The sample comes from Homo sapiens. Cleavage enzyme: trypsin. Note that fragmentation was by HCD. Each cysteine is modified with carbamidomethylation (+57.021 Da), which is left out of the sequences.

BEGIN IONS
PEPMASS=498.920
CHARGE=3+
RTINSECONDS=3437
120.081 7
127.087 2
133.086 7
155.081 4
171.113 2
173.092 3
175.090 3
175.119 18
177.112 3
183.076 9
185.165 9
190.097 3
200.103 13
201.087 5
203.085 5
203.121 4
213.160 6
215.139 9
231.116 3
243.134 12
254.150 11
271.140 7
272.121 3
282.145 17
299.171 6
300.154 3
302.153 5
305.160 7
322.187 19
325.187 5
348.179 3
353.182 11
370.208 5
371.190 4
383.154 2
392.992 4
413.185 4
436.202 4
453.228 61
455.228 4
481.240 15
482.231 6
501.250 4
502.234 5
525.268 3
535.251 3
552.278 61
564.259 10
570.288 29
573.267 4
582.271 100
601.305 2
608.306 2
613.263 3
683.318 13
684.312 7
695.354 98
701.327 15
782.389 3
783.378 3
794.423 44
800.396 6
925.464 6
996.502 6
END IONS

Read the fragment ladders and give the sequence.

The precursor ion at m/z 498.920 carries charge 3+, so its neutral mass is 1493.738 Da.

From the C-terminus, the y series, with water plus one proton (19.018) as its origin:
y1 175.119: +156.101 = R
y2 322.187: +147.068 = F
y3 453.228: +131.041 = M
y4 582.271: +129.043 = E
y5 695.354: +113.083 = L/I
y6 794.423: +99.069 = V
y7 925.464: +131.041 = M
y8 996.502: +71.038 = A
From the last y ion to the intact peptide (MH+): 498.24 = unidentified residues

b ladder from the N-terminus, baseline proton = 1.007:
b2 201.087: +200.080 = maybe A + E; order not shown
b3 300.154: +99.067 = V
b4 371.190: +71.036 = A
b6 570.288: +199.098 = maybe A + Q; order not shown
b7 701.327: +131.039 = M
b8 800.396: +99.069 = V

Joining the ladders at b 371.190 and y 996.502: 128.06 = Q

The steps fix <200.080>VAQAMVLEMFR, where a mass stands for residues that they leave open. Any L could be I.

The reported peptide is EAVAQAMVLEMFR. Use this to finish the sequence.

200.080 Da is EA, whose residues add up to 200.080.
Whole peptide: calculated 1493.737 Da, measured 1493.738.

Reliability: 99%
What each peak is: 120.081 = imm(F) | 171.113 = int. AV | 173.092 = a(2) | 175.090 = int. AM-CO | 175.119 = y(1) | 183.076 = b(2)-H2O | 185.165 = int. VL-CO | 200.103 = int. AQ | 201.087 = b(2) | 203.085 = int. AM | 203.121 = int. MV-CO | 213.160 = int. VL | 215.139 = int. LE-CO | 231.116 = int. MV | 243.134 = int. LE | 271.140 = int. AQA | 282.145 = b(3)-H2O | 299.171 = int. VAQ | 300.154 = b(3) | 302.153 = int. AMV | 305.160 = y(2)-NH3 | 322.187 = y(2) | 348.179 = y(5)++ | 353.182 = b(4)-H2O | 370.208 = int. AVAQ | 371.190 = b(4) | 436.202 = y(3)-NH3 | 453.228 = y(3) | 481.240 = b(5)-H2O | 552.278 = b(6)-H2O | 564.259 = y(4)-H2O | 570.288 = b(6) | 582.271 = y(4) | 683.318 = b(7)-H2O | 695.354 = y(5) | 701.327 = b(7) | 782.389 = b(8)-H2O | 794.423 = y(6) | 800.396 = b(8) | 925.464 = y(7) | 996.502 = y(8)